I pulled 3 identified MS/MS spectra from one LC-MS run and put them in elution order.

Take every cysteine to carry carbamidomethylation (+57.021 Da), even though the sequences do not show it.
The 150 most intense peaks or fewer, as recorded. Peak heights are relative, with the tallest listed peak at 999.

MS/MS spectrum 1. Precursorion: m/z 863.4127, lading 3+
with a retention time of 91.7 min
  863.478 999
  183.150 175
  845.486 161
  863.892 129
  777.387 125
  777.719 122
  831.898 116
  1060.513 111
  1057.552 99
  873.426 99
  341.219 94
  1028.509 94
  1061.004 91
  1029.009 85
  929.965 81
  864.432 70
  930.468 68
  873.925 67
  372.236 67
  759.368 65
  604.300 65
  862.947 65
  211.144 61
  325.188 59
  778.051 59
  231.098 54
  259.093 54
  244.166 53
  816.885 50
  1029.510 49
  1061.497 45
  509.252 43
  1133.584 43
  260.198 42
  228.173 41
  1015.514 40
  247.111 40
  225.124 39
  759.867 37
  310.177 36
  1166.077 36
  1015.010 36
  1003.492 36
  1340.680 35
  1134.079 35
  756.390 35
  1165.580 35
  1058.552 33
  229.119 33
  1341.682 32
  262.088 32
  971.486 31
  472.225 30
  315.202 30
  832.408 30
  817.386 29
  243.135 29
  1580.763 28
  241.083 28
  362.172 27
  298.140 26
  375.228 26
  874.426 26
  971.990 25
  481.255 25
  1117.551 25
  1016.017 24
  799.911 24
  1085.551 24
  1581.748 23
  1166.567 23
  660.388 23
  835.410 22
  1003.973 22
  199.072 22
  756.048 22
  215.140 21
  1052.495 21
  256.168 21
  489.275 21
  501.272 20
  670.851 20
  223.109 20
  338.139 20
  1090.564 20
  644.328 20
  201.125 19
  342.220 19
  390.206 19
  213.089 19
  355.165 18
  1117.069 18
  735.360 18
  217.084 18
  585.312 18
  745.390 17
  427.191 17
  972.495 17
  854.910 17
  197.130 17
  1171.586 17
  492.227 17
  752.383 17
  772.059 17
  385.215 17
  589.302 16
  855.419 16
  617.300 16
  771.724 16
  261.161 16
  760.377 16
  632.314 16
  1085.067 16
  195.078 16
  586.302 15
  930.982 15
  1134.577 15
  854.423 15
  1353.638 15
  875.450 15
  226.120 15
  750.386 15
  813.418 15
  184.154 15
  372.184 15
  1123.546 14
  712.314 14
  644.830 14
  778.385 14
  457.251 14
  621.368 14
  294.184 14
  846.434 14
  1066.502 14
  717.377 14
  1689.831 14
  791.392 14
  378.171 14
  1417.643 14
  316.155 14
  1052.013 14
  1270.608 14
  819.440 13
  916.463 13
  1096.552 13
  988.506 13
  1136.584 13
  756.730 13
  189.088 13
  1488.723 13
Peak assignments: y3 +PAK = 315.202, y5 +EG = 501.272, y6 +M = 632.314, y7 +L = 745.390, y9 +EE = 1003.492, y11(2+) +QR = 644.328, y13(2+) +TE = 759.368, y14(2+) +D = 816.885, y15(2+) +L = 873.426, y16(2+) +I = 929.965, y18(2+) +NM[Oxidation] = 1060.513, y19(2+) +I = 1117.069, y20(2+) +P = 1165.580, y20(3+) = 777.387, b2 +EE = 259.093, y2-17 = 201.125, y11-17 = 1270.608, y18-64(2+) = 1028.509, y18-17(2+) = 1052.013, y20-64(2+) = 1133.584, b2-18 = 241.083, b3-18 = 338.139, b6-18 = 712.314, a2 = 231.098, GPA internal = 226.120, PIN internal = 325.188, EGPA internal = 355.165, PINM[Oxidation] internal = 472.225, PINM[Oxidation]I internal = 585.312, y11(2+) iso1 = 644.830, y13(2+) iso1 = 759.867, y20(3+) iso1 = 777.719, y20(3+) iso2 = 778.051, y20(3+) iso3 = 778.385, y14(2+) iso1 = 817.386, y15(2+) iso1 = 873.925, y15(2+) iso2 = 874.426, y16(2+) iso1 = 930.468, y18-64(2+) iso1 = 1029.009, y18-64(2+) iso2 = 1029.510, y20-64(2+) iso1 = 1134.079, y20-64(2+) iso2 = 1134.577, y20(2+) iso1 = 1166.077
Shortlist:
- EEPINM[Oxidation]ILDTEQREELMEGPAK - 0.99

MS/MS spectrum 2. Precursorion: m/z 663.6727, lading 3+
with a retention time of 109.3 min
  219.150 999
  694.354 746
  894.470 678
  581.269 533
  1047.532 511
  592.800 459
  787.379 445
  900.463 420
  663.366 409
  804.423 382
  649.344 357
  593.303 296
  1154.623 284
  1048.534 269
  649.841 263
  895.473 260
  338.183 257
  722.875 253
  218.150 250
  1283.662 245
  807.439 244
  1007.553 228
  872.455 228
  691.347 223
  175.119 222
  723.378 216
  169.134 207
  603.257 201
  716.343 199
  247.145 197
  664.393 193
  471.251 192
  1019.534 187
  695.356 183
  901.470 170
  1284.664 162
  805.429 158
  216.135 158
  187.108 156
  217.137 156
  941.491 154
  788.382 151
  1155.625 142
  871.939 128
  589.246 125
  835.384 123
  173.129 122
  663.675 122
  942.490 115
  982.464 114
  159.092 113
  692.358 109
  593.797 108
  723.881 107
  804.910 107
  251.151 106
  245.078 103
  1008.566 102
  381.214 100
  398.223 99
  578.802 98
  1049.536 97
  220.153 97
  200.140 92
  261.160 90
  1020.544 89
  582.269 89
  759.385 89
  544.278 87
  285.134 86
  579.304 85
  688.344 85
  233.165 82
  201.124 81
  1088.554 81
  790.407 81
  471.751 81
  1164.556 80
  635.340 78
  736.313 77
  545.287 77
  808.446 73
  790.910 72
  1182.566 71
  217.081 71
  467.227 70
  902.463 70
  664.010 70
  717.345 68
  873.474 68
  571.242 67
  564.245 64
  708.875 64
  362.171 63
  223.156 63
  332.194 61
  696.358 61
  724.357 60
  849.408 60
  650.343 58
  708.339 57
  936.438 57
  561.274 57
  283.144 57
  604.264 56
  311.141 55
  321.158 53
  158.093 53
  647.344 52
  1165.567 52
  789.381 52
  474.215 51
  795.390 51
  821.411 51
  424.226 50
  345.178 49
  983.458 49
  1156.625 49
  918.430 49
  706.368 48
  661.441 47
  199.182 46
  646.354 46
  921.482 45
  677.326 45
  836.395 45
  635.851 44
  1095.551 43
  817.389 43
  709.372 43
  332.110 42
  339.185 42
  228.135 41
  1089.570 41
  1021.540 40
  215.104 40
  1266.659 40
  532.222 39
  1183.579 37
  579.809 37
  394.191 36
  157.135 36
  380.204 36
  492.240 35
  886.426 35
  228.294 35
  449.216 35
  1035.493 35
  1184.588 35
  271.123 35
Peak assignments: y1 +R = 175.119, y2 +Y = 338.183, y3 +E = 467.227, y4 +N = 581.269, y5 +L = 694.354, y6 +I = 807.439, y7 +S = 894.470, y8 +L = 1007.553, y9 +F = 1154.623, y10 +E = 1283.662, y14(2+) = 871.939, b2 +FV = 247.145, b3 +D = 362.171, b7 = 835.384, b10 +FLS = 1182.566, y1-17 = 158.093, y2-17 = 321.158, y3-18 = 449.216, y4-17 = 564.245, y5-17 = 677.326, y6-17 = 790.407, b10-18 = 1164.556, a2 = 219.150, precursor(3+) = 663.675, DES internal = 332.110, ESK internal = 345.178, a2 iso1 = 220.153, y2 iso1 = 339.185, y4 iso1 = 582.269, precursor(3+) iso1 = 664.010, y5 iso1 = 695.356, y5 iso2 = 696.358, y6 iso1 = 808.446, y7 iso1 = 895.473, y9 iso1 = 1155.625, y9 iso2 = 1156.625, b10-18 iso1 = 1165.567, b10 iso1 = 1183.579, y10 iso1 = 1284.664
Shortlist:
- FVDESKEFLSILNEYR - 0.99
Apparently also in the isolation window: MRDEAIALFHLFYYAK/3 at m/z 663.34, with y2 = 218.150, y3 = 381.214, b4 = 532.222, y4 = 544.278, b5 = 603.257, y5 = 691.347, b6 = 716.343, b7 = 787.379, b8 = 900.463, y7 = 941.491, b9 = 1047.532, y8 = 1088.554, b10 = 1184.588

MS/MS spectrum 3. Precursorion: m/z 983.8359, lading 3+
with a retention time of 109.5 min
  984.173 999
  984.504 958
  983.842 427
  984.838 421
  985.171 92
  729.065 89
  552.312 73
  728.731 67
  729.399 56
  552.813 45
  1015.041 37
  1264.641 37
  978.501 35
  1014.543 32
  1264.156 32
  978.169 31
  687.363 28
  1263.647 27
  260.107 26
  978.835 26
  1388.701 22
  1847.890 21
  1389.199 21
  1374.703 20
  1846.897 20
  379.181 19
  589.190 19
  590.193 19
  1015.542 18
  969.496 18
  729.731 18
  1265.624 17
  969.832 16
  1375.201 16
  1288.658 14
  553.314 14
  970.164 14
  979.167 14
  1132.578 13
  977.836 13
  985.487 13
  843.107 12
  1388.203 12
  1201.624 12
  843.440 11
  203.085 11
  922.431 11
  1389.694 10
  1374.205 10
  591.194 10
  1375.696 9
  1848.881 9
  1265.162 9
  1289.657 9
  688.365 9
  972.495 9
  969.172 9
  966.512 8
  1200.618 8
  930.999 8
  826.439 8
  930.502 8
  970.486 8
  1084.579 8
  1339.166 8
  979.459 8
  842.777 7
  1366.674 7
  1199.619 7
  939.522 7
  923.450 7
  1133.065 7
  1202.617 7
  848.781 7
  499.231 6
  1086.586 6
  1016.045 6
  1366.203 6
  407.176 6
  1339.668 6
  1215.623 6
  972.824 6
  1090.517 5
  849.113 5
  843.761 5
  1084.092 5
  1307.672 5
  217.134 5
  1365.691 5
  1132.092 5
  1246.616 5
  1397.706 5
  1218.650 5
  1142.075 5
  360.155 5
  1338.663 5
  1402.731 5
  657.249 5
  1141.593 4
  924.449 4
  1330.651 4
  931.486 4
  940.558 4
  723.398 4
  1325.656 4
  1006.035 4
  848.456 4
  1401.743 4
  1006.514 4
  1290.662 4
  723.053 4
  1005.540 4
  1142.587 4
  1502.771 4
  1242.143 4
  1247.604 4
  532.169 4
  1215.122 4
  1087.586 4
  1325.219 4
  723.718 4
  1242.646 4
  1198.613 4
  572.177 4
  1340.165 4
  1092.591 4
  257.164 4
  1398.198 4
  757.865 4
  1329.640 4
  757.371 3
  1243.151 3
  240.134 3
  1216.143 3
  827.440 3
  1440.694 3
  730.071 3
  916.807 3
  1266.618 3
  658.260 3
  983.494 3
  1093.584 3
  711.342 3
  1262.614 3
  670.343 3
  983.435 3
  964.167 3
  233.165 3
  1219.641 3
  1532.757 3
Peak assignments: y6 = 687.363, y9(2+) +FLR = 552.312, y10 +D = 1218.650, y17(2+) = 930.502, y19(2+) +PA = 1014.543, y20(2+) +R = 1092.591, y25(2+) = 1374.205, b2 +AM = 203.085, b3 +G = 260.107, b4 +F = 407.176, b8 = 922.431, b10 +PA = 1090.517, b13 +PAA = 1329.640, b18 = 1846.897, b21(2+) +FLR = 1132.092, b25(2+) = 1338.663, b26(2+) +V = 1388.203, y2-17 = 257.164, y6-17 = 670.343, y7-17 = 826.439, y8-17 = 939.522, y9-17 = 1086.586, y10-18 = 1200.618, y10-17 = 1201.624, y11-17 = 1288.658, y12-17 = 1401.743, y13-17 = 1502.771, y19-18(2+) = 1005.540, y20-17(2+) = 1084.092, y21-17(2+) = 1141.593, y22-17(2+) = 1215.122, y23-17(2+) = 1263.647, y25-17(2+) = 1365.691, b15-18(2+) = 757.371, a4 = 379.181, precursor-18(3+) = 977.836, precursor-17(3+) = 978.169, precursor(3+) = 983.842, APA internal = 240.134, PFD internal = 360.155, y9(2+) iso1 = 552.813, y9(2+) iso2 = 553.314, y6 iso1 = 688.365, y7-17 iso1 = 827.440, y17(2+) iso1 = 930.999, precursor-17(3+) iso1 = 978.501, precursor-17(3+) iso2 = 978.835, precursor-17(3+) iso3 = 979.167, precursor(3+) iso1 = 984.173, precursor(3+) iso2 = 984.504, precursor(3+) iso3 = 984.838, y19-18(2+) iso1 = 1006.035, y19(2+) iso1 = 1015.041, y19(2+) iso2 = 1015.542, y19(2+) iso3 = 1016.045, y9-17 iso1 = 1087.586, y10-17 iso1 = 1202.617, y22-17(2+) iso1 = 1215.623, y23-17(2+) iso1 = 1264.156, y11-17 iso1 = 1289.657, y11-17 iso2 = 1290.662, b13 iso1 = 1330.651, b25(2+) iso1 = 1339.166, b25(2+) iso2 = 1339.668, b25(2+) iso3 = 1340.165, y25-17(2+) iso1 = 1366.203, y25(2+) iso1 = 1374.703, y25(2+) iso2 = 1375.201, y25(2+) iso3 = 1375.696, b26(2+) iso1 = 1388.701, b26(2+) iso2 = 1389.199, b26(2+) iso3 = 1389.694, b18 iso1 = 1847.890, b18 iso2 = 1848.881
Shortlist:
- AMGFPFDRPAPAATTLSDFLRPNMAVR - 0.99

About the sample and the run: Taxonomy: Bombyx mori. The sample: material: whole animal; time: pupa, day 3 post-pupation; stage: pupa. Proteins were subjected to digestion with trypsin. Spectra were acquired by HCD fragmentation; the instrument was Orbitrap Exploris 480.